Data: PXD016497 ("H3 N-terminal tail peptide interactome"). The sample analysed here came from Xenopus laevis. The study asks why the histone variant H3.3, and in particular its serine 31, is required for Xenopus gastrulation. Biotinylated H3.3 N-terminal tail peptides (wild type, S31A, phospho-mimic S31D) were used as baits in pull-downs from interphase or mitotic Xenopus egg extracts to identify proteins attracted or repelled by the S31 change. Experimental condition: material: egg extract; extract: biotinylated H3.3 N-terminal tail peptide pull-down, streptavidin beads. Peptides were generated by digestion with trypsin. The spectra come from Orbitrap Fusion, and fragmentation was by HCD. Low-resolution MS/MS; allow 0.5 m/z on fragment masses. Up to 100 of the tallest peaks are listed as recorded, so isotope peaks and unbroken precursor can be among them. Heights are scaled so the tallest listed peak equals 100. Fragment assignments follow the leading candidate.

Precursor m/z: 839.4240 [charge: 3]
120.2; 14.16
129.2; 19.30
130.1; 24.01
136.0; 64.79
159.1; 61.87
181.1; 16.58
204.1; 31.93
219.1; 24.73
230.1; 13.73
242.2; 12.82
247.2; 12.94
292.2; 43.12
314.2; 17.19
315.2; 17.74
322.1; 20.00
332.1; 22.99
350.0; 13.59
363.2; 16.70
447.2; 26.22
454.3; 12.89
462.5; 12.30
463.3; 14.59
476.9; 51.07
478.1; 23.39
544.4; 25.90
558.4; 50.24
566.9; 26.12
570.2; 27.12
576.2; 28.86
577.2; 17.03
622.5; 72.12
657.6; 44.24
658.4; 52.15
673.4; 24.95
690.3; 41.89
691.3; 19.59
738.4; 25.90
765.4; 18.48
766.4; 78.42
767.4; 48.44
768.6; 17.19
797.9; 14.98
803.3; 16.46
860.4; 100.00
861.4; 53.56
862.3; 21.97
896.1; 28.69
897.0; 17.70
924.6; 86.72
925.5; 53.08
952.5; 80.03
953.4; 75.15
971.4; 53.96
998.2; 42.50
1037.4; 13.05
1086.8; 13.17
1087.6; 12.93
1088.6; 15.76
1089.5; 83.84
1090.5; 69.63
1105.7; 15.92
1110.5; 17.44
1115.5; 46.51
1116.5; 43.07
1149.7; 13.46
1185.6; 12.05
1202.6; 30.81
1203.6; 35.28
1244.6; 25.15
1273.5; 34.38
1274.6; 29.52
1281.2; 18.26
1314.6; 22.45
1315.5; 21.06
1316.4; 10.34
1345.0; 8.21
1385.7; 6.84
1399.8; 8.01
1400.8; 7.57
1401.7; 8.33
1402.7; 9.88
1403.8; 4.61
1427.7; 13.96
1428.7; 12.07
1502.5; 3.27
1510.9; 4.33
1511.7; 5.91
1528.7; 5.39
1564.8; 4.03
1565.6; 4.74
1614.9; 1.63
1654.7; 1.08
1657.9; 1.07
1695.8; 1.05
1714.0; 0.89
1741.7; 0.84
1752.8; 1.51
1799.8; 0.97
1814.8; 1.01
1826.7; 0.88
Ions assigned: 129.2 [y1-H2O], 130.1 [y1-NH3], 136.0 [Imm-Y], 159.1 [Imm-W], 204.1 [y2], 242.2 [b2], 314.2 [y3-H2O], 315.2 [y3-NH3], 332.1 [y3], 447.2 [y4], 476.9 [b8++], 558.4 [b9++], 570.2 [b5], 576.2 [y5], 622.5 [b10++], 657.6 [b11++], 690.3 [y6], 691.3 [y6 13C], 738.4 [a7], 766.4 [b7], 767.4 [b7 13C], 803.3 [y7], 860.4 [y8], 861.4 [y8 13C], 952.5 [b8], 971.4 [b17++], 1089.5 [y10], 1090.5 [y10 13C], 1115.5 [b9], 1185.6 [b21++ or y11-NH3], 1202.6 [y11], 1273.5 [y12], 1274.6 [y12 13C], 1314.6 [b11], 1315.5 [b11 13C], 1401.7 [y13], 1427.7 [b12], 1428.7 [b12 13C], 1510.9 [b13-H2O], 1511.7 [b13-NH3], 1528.7 [b13], 1564.8 [y14], 1565.6 [y14 13C], 1695.8 [b15-H2O], 1714.0 [b15]
Suggested sequence: LQGRDPVWYQALTQGLNEDQGK, probability 0.99
PTMs: none | Calculated monoisotopic mass: 2515.2455 Da | Observed mass: 2515.250 Da